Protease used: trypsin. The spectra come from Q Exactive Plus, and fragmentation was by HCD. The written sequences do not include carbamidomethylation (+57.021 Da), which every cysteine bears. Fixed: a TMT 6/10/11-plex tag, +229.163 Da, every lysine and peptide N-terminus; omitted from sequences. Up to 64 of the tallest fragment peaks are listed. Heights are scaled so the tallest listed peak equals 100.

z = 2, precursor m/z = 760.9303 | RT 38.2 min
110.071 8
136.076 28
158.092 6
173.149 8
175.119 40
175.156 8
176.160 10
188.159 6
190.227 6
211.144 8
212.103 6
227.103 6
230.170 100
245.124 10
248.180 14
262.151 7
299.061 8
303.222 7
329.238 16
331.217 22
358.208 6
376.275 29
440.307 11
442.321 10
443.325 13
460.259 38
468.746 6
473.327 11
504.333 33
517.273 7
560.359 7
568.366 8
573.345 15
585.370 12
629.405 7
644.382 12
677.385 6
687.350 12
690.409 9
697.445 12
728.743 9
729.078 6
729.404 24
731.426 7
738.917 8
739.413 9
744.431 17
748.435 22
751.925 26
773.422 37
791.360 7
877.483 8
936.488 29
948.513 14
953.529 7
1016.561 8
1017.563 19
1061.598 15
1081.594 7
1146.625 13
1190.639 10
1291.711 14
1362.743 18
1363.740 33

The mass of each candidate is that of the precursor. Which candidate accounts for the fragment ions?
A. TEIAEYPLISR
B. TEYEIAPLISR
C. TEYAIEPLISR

Chosen: A (TEIAEYPLISR).

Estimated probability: 99%
Fragment ions:
m/z 136.076: imm Y
m/z 158.092: y1-NH3
m/z 175.119: y1
m/z 230.170: tag ion
m/z 245.124: y2-NH3
m/z 262.151: y2
m/z 303.222: a1
m/z 331.217: b1
m/z 358.208: y3-NH3
m/z 460.259: b2
m/z 573.345: b3
m/z 585.370: y5
m/z 644.382: b4
m/z 748.435: y6
m/z 751.925: p-H2O 2+
m/z 773.422: b5
m/z 877.483: y7
m/z 936.488: b6
m/z 948.513: y8
m/z 1061.598: y9
m/z 1146.625: b8
m/z 1190.639: y10